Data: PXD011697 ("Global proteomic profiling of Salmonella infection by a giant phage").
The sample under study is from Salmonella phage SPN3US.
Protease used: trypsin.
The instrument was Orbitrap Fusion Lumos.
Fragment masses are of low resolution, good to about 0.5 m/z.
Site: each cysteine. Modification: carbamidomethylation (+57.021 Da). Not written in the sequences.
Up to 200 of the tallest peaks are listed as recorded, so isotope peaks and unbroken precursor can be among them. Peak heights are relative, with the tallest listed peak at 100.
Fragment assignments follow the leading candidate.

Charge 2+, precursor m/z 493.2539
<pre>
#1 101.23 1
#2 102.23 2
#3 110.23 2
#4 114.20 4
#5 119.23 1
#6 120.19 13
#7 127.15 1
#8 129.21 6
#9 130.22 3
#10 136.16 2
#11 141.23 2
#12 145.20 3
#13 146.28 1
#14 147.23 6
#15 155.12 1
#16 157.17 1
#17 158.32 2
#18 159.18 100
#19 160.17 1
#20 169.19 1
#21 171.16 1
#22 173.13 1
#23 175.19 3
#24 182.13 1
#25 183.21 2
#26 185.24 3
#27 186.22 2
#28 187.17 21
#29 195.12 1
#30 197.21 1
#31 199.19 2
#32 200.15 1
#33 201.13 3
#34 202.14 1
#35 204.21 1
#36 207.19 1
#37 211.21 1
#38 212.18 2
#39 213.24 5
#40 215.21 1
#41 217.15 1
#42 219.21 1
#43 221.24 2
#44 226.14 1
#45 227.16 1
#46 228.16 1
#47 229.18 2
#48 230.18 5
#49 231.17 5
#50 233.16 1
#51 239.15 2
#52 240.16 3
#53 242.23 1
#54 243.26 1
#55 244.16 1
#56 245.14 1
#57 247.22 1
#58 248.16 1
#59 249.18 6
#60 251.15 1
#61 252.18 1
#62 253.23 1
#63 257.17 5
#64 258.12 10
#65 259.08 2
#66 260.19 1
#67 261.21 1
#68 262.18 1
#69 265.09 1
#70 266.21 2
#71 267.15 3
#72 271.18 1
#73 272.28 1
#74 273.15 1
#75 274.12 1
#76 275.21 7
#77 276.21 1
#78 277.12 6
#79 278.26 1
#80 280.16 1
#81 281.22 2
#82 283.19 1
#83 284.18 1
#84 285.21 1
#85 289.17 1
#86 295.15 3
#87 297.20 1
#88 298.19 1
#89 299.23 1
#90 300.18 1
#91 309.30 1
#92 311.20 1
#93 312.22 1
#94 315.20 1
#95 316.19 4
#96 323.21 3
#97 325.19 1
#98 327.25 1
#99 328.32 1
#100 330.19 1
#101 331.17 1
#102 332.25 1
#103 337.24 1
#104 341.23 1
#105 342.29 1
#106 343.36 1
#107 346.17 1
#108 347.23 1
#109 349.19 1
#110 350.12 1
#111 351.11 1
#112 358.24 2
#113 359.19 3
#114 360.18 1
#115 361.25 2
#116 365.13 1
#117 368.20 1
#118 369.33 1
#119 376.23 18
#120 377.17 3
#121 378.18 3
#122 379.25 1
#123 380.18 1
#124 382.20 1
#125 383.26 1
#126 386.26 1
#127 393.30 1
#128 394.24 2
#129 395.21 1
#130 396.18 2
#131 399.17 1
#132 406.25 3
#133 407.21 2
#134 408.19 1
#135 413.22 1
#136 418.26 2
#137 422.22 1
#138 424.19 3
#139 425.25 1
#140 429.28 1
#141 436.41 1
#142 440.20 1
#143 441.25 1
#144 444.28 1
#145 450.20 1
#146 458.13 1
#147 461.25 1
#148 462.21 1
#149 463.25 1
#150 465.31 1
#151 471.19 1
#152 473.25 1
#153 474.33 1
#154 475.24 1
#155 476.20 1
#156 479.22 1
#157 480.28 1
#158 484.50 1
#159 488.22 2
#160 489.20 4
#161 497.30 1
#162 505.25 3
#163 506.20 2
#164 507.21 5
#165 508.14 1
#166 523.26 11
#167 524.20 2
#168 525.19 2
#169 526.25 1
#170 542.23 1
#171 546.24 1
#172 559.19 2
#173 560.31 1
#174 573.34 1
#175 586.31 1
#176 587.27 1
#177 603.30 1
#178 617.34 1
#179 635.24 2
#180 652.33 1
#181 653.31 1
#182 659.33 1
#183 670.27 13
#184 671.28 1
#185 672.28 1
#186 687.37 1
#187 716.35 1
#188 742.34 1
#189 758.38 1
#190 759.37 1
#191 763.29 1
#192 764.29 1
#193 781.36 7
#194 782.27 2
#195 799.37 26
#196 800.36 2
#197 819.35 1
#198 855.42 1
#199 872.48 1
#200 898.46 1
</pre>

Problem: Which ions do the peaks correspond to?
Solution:
- 120.19: F immonium
- 129.21: y(1)-H2O
- 147.23: y(1)
- 159.18: a(2)
- 187.17: b(2)
- 257.17: y(2)-H2O
- 258.12: y(2)-NH3
- 275.21: y(2)
- 316.19: b(3)
- 359.19: y(3)-NH3
- 360.18: y(3)-NH3 M+1
- 376.23: y(3)
- 377.17: y(3) M+1
- 505.25: y(4)-H2O
- 523.26: y(4)
- 524.20: y(4) M+1
- 670.27: y(5)
- 671.28: y(5) M+1
- 781.36: y(6)-H2O
- 782.27: y(6)-H2O M+1
- 799.37: y(6)
- 800.36: y(6) M+1

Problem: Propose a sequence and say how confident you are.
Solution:
1. SVEFFTQK [firm, 99%]